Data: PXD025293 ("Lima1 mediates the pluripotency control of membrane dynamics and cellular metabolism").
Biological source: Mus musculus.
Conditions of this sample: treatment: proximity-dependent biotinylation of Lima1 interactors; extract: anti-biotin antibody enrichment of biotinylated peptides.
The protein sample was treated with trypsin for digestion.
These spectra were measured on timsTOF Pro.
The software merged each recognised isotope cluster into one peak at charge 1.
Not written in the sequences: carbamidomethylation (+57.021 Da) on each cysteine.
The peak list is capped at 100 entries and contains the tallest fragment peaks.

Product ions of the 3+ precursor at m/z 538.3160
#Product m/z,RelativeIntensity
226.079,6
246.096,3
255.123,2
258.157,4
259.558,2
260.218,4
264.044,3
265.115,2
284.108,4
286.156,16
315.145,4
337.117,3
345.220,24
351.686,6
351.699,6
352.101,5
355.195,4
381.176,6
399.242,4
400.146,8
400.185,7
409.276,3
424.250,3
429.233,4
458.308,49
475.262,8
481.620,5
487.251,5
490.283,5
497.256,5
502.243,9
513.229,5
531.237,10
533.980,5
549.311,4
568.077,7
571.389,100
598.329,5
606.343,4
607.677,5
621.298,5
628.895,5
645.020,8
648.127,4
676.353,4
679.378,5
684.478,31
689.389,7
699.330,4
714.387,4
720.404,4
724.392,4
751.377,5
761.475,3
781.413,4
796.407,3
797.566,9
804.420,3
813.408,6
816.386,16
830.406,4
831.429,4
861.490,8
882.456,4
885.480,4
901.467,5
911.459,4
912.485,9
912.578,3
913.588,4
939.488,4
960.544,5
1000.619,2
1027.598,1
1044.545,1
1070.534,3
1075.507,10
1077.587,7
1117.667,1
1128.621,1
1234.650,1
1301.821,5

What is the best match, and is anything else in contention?
VWINTSDIILIGLR
Confidence in the match: very strong, 99%

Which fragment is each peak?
{"a2": 258.157, "b2": 286.156, "y3": 345.220, "b3": 399.242, "internal-SDII": 429.233, "y4": 458.308, "y5": 571.389, "y6": 684.478, "y7": 797.566, "b7": 816.386, "b8-H2O": 911.459, "y8": 912.578}